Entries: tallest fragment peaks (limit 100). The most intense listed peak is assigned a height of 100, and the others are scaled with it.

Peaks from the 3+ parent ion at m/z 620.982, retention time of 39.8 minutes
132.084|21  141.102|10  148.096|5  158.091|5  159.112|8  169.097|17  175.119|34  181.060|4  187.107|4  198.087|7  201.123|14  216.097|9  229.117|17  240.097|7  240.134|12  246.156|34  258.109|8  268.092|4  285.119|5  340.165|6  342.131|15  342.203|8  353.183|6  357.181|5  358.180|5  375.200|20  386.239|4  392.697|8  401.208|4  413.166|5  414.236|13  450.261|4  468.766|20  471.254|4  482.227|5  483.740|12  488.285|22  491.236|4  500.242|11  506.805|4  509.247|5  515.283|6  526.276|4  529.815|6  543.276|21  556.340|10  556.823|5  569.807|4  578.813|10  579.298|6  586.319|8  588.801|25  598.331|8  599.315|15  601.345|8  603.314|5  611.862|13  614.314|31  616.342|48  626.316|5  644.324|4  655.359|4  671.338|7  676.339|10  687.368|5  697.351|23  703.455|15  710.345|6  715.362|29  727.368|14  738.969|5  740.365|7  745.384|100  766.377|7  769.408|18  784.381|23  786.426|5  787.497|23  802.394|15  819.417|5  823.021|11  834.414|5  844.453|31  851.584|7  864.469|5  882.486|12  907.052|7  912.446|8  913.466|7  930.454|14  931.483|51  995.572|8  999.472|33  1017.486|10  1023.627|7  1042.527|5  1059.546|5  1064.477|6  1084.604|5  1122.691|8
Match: AGEK[Dimethyl]EATSQSVEQLEAR
ID confidence: fairly high, 90%
Mods: dimethylation on K4
Elemental formula: C76H129N23O31
Theoretical neutral mass: 1859.9225 Da
Bonds covered: 14 of 16
Neutral mass: 1859.924 Da
Interpreted peaks: y6 745.38; y8 931.48; y5 616.34; y1 175.12; y2 246.16; b10-H2O 999.47; y7 844.45; b6 614.31; b7 715.36; b7-H2O 697.35; b8-H2O 784.38; y4 488.29; b5 543.28; y3 375.20; int(VE) 229.12; int(SV-H2O) 169.10; y5-NH3 599.32; b8 802.39; y6-H2O 727.37; b9 930.45; int(VE-CO) 201.12; b4 414.24; b10-H2O^2+ 500.24; b10 1017.49; int(SQ) 216.10; y5-H2O 598.33; b3 258.11; a6 586.32; int(SV-CO) 159.11; b9-H2O 912.45; b8-H2O^2+ 392.70; int(SQ-H2O) 198.09; y8-H2O 913.47; b3-H2O 240.10; a5 515.28; y9 1059.55; y1-NH3 158.09; a7 687.37; b10^2+ 509.25; y9-NH3 1042.53; y4-NH3 471.25; int(SV) 187.11; a4 386.24

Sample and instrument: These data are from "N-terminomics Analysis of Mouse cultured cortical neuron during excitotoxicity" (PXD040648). Organism of origin: Mus musculus. Sample details: strain: C57BL/6; material: primary cortical neurons (embryonic, 7 days in vitro); medium: neurobasal medium with B27; extract: N-terminal peptide enrichment (TAILS); fraction: fraction 1. Protein digestion was performed with trypsin. Instrument and fragmentation method: LTQ Orbitrap, HCD.